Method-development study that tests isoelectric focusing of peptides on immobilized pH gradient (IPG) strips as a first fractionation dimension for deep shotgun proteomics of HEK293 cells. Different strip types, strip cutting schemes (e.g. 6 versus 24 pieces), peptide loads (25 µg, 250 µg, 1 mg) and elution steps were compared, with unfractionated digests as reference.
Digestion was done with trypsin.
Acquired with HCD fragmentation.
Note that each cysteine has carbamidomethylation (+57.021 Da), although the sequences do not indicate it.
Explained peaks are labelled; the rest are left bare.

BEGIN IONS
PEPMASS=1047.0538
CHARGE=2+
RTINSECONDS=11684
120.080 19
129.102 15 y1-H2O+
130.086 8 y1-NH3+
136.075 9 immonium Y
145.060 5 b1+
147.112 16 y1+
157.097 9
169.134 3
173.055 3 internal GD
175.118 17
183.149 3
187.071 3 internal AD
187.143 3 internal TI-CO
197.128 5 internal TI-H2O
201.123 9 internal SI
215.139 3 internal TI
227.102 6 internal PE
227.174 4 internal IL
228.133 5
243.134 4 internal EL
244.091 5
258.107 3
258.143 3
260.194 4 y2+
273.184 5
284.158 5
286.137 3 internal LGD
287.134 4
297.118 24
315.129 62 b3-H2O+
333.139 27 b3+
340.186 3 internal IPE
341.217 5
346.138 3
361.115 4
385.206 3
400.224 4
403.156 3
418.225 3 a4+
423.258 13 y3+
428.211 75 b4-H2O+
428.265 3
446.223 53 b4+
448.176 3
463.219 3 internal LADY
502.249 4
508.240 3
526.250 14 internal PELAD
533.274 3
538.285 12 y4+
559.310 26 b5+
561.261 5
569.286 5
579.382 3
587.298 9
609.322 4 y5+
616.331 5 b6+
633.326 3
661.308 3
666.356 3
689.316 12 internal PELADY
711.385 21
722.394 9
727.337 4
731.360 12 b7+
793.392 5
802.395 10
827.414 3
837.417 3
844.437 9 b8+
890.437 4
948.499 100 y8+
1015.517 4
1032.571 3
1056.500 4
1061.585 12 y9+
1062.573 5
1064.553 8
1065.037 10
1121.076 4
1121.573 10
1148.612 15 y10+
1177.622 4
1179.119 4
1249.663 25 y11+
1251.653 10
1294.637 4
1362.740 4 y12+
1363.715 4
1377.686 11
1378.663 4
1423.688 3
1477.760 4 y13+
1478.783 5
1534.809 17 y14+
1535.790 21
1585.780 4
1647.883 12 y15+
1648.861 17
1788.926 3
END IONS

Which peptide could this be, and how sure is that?
[Carbamyl]-TSTILGDITSIPELADYIK
Match confidence: near certain, 99%

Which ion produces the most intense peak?
You are looking at y8+ at m/z 948.499, which corresponds to the last 8 residues (PELADYIK), charge 1+.

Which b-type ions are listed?
b1, b3, b4, b5, b6, b7 and b8.